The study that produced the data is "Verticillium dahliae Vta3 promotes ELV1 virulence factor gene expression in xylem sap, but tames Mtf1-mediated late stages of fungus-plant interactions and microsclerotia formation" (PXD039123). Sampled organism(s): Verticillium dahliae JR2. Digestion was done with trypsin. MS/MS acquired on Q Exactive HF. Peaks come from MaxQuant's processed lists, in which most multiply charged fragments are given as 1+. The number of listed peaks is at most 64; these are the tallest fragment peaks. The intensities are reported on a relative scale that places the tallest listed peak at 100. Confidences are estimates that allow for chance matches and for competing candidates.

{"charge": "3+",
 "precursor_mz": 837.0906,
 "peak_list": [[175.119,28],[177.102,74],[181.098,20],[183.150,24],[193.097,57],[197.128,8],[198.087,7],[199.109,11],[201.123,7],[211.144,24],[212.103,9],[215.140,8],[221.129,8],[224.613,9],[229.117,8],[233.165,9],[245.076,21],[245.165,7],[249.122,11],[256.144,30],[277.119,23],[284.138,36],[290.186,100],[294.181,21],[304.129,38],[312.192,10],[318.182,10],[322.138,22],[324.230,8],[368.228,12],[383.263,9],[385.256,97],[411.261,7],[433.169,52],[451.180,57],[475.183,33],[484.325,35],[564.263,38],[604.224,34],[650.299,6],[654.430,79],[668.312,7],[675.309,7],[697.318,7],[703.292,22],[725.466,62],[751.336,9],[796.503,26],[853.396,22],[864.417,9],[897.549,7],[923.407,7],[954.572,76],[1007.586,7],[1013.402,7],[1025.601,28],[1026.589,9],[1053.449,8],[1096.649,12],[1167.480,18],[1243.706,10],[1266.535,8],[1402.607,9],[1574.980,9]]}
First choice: (cam)-YTELPDFDEVFAAGTAAGLVPIR
Assignment confidence: 0.75
Alternatives: other (confidence 0.25)
Observed mass: 2508.250 Da
Annotated peaks:
175.119: y1
183.150: internal-LP-CO
193.097: a1
197.128: internal-VP
201.123: internal-EV-CO
211.144: internal-LP
229.117: internal-EV
245.076: internal-DE
304.129: b2-H2O
318.182: internal-VFA
322.138: b2
368.228: y3-NH3
385.256: y3
433.169: b3-H2O
451.180: b3
475.183: internal-PDFD
484.325: y4
564.263: b4
604.224: internal-PDFDE
654.430: y6
703.292: internal-PDFDEV
725.466: y7
796.503: y8
897.549: y9
923.407: b7
954.572: y10
1007.586: y11-H2O
1025.601: y11
1096.649: y12
1167.480: b9
1243.706: y13
1266.535: b10